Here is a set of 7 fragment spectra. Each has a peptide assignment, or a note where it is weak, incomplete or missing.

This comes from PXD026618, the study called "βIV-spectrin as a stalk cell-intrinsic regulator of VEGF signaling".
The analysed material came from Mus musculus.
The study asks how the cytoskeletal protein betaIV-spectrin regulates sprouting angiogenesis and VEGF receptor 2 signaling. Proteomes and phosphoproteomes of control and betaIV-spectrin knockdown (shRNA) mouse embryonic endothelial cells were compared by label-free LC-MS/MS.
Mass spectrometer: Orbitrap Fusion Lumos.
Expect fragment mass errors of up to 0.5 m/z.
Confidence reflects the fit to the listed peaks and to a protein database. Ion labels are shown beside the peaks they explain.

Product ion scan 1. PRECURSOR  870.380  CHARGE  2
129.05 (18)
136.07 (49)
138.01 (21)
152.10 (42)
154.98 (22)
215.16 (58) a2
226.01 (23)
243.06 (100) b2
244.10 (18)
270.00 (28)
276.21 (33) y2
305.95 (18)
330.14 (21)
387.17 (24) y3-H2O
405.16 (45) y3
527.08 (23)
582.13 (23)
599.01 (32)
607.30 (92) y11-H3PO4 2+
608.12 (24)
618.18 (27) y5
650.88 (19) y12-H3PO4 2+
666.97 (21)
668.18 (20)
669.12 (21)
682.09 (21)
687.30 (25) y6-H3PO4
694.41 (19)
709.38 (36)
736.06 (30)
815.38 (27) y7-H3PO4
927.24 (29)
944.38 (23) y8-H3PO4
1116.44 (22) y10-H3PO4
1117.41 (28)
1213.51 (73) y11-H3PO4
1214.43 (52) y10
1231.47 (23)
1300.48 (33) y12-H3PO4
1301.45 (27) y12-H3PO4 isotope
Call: LEVSPGDEQS[Phospho]NVETR
Estimated confidence: 0.98
Modified residues: phosphorylation on S10
Calculated monoisotopic mass: 1738.7411 Da

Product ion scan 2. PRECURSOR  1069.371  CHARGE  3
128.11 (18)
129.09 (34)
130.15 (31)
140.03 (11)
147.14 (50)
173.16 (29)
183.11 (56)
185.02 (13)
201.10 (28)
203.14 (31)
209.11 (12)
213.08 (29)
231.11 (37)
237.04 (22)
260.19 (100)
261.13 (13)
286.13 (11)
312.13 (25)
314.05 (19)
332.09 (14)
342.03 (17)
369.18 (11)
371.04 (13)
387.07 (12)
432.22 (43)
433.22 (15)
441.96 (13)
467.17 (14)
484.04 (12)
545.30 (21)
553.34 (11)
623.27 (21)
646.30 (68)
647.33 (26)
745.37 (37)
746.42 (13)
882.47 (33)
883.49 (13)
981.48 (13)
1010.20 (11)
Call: unidentified

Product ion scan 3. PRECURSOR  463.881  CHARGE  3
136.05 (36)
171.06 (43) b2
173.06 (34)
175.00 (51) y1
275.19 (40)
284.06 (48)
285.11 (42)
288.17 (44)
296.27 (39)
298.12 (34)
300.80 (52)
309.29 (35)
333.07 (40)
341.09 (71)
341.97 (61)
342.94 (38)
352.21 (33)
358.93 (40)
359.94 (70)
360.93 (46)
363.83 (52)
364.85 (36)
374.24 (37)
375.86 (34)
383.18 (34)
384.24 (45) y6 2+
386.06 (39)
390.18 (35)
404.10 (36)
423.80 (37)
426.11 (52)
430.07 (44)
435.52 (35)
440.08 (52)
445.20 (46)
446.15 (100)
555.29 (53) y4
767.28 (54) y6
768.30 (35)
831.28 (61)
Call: LGAS[Phospho]LTPDGHWR
Estimated confidence: 0.50
Also possible: LGASLT[Phospho]PDGHWR, 0.50

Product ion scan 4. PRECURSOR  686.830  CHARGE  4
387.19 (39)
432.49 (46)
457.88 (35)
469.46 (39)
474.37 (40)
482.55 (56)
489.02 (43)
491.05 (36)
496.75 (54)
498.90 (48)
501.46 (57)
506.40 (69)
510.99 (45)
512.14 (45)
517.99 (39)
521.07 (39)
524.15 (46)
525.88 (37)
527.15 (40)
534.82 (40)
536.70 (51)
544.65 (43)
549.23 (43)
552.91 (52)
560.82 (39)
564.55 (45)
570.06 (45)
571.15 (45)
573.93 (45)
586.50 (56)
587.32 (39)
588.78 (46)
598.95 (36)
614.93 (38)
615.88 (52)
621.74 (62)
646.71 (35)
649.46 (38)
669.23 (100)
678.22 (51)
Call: unidentified

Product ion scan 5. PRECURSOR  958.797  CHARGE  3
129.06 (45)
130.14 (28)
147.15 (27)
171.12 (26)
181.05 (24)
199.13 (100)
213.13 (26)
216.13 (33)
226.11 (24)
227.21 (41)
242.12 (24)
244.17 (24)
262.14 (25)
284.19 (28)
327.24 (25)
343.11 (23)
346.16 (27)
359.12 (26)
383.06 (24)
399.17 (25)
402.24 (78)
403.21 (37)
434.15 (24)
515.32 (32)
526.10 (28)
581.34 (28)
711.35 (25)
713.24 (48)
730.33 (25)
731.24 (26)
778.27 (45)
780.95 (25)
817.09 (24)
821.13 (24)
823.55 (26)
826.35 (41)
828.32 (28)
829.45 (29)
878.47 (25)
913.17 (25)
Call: no peptide assigned

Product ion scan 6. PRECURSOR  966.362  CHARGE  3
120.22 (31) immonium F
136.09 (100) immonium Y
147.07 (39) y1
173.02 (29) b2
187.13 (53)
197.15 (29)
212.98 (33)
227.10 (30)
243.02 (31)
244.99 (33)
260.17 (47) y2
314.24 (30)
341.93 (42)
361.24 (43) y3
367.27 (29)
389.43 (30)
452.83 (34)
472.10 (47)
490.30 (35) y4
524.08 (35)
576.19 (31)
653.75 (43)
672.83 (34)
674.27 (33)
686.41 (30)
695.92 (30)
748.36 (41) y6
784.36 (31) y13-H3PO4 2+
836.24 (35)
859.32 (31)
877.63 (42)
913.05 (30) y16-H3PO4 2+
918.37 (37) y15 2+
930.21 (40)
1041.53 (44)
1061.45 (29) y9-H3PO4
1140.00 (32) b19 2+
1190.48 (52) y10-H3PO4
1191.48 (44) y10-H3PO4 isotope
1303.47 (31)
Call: GDFDS[Phospho]DEESLGYTLES[Phospho]DEEEETLK
Estimated confidence: 0.65
Also possible: GDFDSDEES[Phospho]LGYTLES[Phospho]DEEEETLK, 0.25

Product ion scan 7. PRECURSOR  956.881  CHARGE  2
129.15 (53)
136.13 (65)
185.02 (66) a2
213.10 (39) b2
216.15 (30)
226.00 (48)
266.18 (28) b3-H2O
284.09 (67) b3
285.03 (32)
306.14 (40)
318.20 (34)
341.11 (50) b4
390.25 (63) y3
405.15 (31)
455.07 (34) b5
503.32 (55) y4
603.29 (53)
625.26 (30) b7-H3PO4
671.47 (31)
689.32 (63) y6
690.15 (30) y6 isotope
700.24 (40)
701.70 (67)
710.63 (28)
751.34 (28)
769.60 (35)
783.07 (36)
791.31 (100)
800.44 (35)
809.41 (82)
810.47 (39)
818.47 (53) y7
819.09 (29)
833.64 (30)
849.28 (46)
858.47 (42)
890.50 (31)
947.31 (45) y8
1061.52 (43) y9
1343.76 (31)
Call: DPAGNT[Phospho]SENEEGEISQR
Estimated confidence: 0.55
Also possible: DPAGNTS[Phospho]ENEEGEISQR, 0.45